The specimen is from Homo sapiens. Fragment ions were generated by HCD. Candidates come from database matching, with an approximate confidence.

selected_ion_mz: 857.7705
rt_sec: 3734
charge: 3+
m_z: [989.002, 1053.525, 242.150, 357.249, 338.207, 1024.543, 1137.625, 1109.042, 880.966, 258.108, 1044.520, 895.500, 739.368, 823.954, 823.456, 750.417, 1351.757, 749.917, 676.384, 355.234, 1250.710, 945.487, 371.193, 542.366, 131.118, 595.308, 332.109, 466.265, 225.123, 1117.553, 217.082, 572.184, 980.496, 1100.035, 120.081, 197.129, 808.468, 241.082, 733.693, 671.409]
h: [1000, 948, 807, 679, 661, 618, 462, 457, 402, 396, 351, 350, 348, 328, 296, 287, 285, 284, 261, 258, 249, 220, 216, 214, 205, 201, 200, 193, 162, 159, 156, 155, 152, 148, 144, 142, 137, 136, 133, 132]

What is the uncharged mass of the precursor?
By the relation M = (m/z − 1.00728) × 3, M is 2570.290 Da.

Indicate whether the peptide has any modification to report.
Yes. Modification entry: cyclisation to pyroglutamate on the N-terminus.

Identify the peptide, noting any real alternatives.
[-17.0265]-QILQESEDFFTLIESHEGKPLK
Estimated probability: 99%
Lower-ranked matches: nothing close

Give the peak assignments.
immonium F = 120.08, a2+ = 197.13, internal ES = 217.08, b2+ = 225.12, internal LQ = 242.15, internal QE = 258.11, internal SED = 332.11, b3+ = 338.21, internal ILQ = 355.23, y3+ = 357.25, internal LQE = 371.19, b4+ = 466.27, y5+ = 542.37, b5+ = 595.31, y6+ = 671.41, y12++ = 676.38, y13++ = 749.92, y13++ isotope = 750.42, y7+ = 808.47, y14++ = 823.46, y14++ isotope = 823.95, y15++ = 880.97, y8+ = 895.50, y16++ = 945.49, y17-NH3++ = 980.50, y17++ = 989.00, y9+ = 1024.54, y18-H2O++ = 1044.52, y18++ = 1053.53, y19-NH3++ = 1109.04, y19++ = 1117.55, y10+ = 1137.63, y11+ = 1250.71, y12+ = 1351.76

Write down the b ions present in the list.
b2, b3, b4 and b5.

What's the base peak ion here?
For m/z 989.002, the assignment is y17++: the last 17 residues (SEDFFTLIESHEGKPLK), charge 2+.